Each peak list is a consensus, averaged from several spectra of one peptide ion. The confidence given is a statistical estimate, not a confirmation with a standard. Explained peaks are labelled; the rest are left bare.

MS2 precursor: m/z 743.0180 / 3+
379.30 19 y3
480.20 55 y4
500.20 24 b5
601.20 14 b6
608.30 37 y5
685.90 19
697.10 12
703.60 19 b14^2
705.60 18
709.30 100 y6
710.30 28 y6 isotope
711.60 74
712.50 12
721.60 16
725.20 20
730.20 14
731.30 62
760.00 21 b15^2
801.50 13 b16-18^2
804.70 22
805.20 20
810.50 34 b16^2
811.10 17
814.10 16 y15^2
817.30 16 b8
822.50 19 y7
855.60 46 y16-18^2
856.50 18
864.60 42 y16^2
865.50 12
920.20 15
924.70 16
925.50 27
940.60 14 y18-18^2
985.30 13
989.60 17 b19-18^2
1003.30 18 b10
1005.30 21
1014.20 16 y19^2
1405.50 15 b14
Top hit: LSEAVTSESVSDEAITQTM[+15.9949]GR
Confidence: 0.99
Share of listed intensity explained: 58%

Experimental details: organism=Rattus norvegicus. The method of fragmentation was CID. Fragments were measured at unit resolution, so match them within 0.5 m/z.